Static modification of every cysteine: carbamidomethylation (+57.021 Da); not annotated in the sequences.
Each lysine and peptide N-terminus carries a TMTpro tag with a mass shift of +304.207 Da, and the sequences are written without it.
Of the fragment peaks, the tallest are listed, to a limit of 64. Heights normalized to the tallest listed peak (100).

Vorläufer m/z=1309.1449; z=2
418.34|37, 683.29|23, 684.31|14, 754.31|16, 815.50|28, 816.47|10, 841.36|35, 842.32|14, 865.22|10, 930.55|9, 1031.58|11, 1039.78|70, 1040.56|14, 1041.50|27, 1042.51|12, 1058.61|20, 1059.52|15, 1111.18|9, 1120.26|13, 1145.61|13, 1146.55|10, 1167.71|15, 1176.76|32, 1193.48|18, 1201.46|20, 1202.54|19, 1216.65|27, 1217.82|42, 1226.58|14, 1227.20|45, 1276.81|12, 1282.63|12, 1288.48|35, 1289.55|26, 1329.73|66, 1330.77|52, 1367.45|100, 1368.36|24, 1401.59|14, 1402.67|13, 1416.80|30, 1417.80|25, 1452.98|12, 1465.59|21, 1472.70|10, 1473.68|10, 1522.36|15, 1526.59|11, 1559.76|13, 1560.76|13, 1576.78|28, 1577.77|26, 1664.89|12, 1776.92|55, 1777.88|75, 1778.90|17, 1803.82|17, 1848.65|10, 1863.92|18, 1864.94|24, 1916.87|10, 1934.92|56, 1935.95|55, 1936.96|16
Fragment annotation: 683.29 (y6+), 754.31 (y7+), 841.36 (y8+), 1201.46 (y11+), 1288.48 (y12+), 1401.59 (y13+), 1472.70 (y14+), 418.34 (b1+), 815.50 (b5+), 930.55 (b6+), 1058.61 (b7+), 1145.61 (b8+), 1216.65 (b9+), 1329.73 (b10+), 1416.80 (b11+), 1576.78 (b12+), 1776.92 (b14+), 1863.92 (b15+), 1934.92 (b16+), 1041.50 (y10+ or b7-NH3+), 1559.76 (y15+ or b12-NH3+), 684.31 (y6+ iso1), 816.47 (b5+ iso1), 842.32 (y8+ iso1), 1059.52 (b7+ iso1), 1146.55 (b8+ iso1), 1202.54 (y11+ iso1), 1289.55 (y12+ iso1), 1330.77 (b10+ iso1), 1402.67 (y13+ iso1), 1417.80 (b11+ iso1), 1473.68 (y14+ iso1), 1577.77 (b12+ iso1), 1777.88 (b14+ iso1), 1864.94 (b15+ iso1), 1935.95 (b16+ iso1)
Possible peptides:
* LPSNVDQSALSCSLSADGMLTF (prob. 99%)
Molecular formula: C105[13C]7H182N26[15N]2O39S2
Matched intensity: 62%
Bond coverage: 12 of 21
From protein: Alpha-crystallin A chain (CRYAA, P02489)
Taxon: Homo sapiens
Peptide ends: one end was not made by the enzyme
Residues the ladder does not order: P2-V5, S13-L14, D17-F22

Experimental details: Organism of origin: Homo sapiens. Conditions of this sample: material: retina (macular punch inferior to fovea); mixed in multiplex: post-mortem interval 12 h and 18 h, 7 donors; fraction: high pH fraction 26% acetonitrile. Proteolysis: trypsin. Spectra were recorded on Orbitrap Eclipse using CID fragmentation. Expect fragment mass errors of up to 0.5 m/z.